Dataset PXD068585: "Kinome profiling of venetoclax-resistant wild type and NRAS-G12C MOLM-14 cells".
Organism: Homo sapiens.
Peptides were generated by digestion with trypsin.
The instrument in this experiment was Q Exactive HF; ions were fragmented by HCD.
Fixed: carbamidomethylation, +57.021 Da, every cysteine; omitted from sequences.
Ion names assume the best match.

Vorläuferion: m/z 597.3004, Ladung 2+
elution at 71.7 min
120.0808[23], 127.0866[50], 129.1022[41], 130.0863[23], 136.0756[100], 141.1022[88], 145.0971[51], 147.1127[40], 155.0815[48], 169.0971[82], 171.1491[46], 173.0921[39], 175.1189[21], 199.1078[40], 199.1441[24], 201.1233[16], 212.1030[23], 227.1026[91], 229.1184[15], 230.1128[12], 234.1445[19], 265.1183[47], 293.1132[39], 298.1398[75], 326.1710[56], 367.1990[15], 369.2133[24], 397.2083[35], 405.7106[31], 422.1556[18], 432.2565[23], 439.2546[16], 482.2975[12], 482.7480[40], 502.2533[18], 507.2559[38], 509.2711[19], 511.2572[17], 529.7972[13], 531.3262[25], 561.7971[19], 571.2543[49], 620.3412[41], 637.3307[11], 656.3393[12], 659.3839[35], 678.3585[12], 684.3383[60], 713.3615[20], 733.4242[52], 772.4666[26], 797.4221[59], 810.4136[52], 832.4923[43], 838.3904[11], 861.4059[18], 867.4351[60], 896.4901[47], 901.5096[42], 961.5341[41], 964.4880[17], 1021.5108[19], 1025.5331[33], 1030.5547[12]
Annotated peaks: {"147.1127": "y1 +K", "234.1445": "y2 +S", "509.2711": "y5 +GFA", "656.3393": "y6 +F", "713.3615": "y7 +G", "810.4136": "y8 +P", "405.7106": "y8++", "867.4351": "y9 +G", "964.4880": "y10 +P", "482.7480": "y10++", "1021.5108": "y11 +G", "511.2572": "y11++", "173.0921": "b2 +TA", "230.1128": "b3 +G", "129.1022": "y1-H2O", "130.0863": "y1-NH3", "502.2533": "y11-H2O++", "155.0815": "b2-H2O", "212.1030": "b3-H2O", "145.0971": "a2", "120.0808": "imm(F)"}
Match: TAGPGPGFGFASK
Confidence in the match: 99%
Modified residues: none
Molecular formula: C55H80N14O16
Error: -1.2 ppm
Explained intensity: 28%
Bond coverage: 9 of 12
Protein: Phosphatidylinositol 5-phosphate 4-kinase type-2 gamma (PIP4K2C, Q8TBX8)
Organism: Homo sapiens